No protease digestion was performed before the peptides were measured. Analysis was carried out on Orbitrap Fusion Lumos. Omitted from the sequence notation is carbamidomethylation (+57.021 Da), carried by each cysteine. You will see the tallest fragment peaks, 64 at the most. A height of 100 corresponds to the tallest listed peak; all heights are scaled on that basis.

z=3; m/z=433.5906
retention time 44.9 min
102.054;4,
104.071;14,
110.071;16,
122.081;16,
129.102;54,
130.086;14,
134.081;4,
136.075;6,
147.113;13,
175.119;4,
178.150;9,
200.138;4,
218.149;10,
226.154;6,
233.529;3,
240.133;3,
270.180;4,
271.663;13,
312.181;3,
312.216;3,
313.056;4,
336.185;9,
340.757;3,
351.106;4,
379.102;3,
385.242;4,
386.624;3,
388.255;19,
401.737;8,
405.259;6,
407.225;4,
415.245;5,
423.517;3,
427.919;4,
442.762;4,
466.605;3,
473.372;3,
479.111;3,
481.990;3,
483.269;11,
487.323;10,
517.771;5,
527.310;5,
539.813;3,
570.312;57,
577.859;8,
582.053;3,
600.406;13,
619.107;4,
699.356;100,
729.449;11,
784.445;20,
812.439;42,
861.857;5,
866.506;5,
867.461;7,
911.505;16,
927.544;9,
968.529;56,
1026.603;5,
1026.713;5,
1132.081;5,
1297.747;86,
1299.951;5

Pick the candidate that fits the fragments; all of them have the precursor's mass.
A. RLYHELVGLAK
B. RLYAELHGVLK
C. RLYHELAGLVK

A, peptide RLYHELVGLAK. How many b and y ions match? 12 for A, 2 for B and 8 for C.

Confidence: 0.99
Peak identities: 699.36 (b5), 570.31 (b4), 968.53 (b8), 129.10 (y1-18), 812.44 (b6), 784.45 (a6), 388.26 (y4), 911.51 (b7), 110.07 (immonium H), 130.09 (y1-17), 600.41 (y6), 147.11 (y1), 729.45 (y7), 487.32 (y5), 218.15 (y2), 136.08 (immonium Y), 405.26 (a3), 866.51 (y8), 415.25 (b3-18), 270.18 (int. LVG), 427.92 (p-17^3+), 102.05 (immonium E), 200.14 (y2-18)